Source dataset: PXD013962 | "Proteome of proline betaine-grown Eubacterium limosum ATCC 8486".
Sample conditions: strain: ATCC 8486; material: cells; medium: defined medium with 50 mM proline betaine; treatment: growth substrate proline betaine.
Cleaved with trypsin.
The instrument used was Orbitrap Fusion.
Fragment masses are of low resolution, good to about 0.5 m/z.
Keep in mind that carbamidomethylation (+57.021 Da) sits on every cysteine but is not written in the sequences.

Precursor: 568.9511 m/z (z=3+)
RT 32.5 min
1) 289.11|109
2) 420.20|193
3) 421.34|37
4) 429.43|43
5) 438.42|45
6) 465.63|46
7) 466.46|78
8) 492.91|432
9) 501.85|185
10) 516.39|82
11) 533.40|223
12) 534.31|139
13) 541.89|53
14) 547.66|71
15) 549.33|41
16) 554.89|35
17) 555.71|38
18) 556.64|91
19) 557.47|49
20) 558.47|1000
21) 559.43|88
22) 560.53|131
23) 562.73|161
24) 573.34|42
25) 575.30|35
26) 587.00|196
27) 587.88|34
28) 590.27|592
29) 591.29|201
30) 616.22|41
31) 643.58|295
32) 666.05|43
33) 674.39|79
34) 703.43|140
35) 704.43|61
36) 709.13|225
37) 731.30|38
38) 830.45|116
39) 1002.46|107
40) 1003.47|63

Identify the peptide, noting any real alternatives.
ACDEVVGVTALGLMNR - 0.99

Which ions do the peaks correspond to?
289.11 y2 | 420.20 y3 | 421.34 y3 isotope | 438.42 y8++ | 466.46 b9++ | 492.91 b10-H2O++ | 501.85 b10++ | 516.39 y10++ | 533.40 y4 | 549.33 b11-H2O++ | 558.47 b11++ | 573.34 y5-NH3 | 575.30 b5 | 587.00 b12++ | 590.27 y5 | 591.29 y5 isotope | 643.58 b13++ | 674.39 b6 | 703.43 y6 | 704.43 y6 isotope | 709.13 b14++ | 731.30 b7 | 830.45 b8 | 1002.46 b10 | 1003.47 b10 isotope

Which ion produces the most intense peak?
The peak at m/z 558.47 comes from b11++, that is, the first 11 residues (ACDEVVGVTAL), charge 2+.

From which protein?
NAD(P)-binding protein (PTZ04_05920, A0ABT5UP82), residues 624 to 639; the same sequence is also encoded elsewhere (other genes: 2).

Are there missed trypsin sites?
No missed sites.

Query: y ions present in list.
y2, y3, y4, y5, y6, y8 and y10.